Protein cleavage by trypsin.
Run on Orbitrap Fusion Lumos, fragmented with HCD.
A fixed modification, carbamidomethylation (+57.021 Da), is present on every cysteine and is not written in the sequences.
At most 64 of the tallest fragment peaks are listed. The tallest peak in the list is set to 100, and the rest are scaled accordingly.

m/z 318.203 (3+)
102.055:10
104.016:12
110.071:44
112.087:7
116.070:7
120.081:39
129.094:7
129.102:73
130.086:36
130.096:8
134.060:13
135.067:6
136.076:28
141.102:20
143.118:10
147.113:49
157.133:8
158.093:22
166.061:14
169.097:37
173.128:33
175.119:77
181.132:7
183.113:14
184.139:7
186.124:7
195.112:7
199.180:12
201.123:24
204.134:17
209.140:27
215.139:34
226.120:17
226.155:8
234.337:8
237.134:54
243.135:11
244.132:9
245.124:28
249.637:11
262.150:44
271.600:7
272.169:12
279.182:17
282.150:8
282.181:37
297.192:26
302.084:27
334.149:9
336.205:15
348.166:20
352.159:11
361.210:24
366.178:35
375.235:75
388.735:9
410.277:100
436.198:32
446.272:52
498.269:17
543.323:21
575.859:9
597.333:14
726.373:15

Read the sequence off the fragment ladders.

Taking the precursor at m/z 318.203 with its charge of 3+, we get a neutral mass of 951.587 Da.

The y series goes from the C-terminus, and its starting value is water plus a proton (19.018):
y1 175.119: +156.101 = R
y2 262.150: +87.031 = S
y3 375.235: +113.085 = L/I
y4 446.272: +71.037 = A
y5 543.323: +97.051 = P
The gap from the last y ion to the whole peptide (MH+) is 409.27, which corresponds to an unread stretch

b ions: N-terminus first, starting mass one proton (1.007):
b2 226.155: +225.148 = possibly K + P
b3 297.192: +71.037 = A
b4 410.277: +113.085 = L/I

Together the steps give <gap 225.148>ALPALSR, with each open stretch written as its mass. Read L as L or I.

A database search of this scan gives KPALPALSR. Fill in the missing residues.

KP weighs 225.148, for the gap of 225.148.
Calculated mass 951.587 Da; observed 951.587 Da.

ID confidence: very high
Matched peaks:
175.119 y1
262.150 y2
375.235 y3
446.272 y4
543.323 y5
272.169 y5++
226.155 b2
297.192 b3
410.277 b4
158.093 y1-NH3
245.124 y2-NH3
279.182 b3-H2O
282.181 internal-PAL
112.087 immonium R-NH3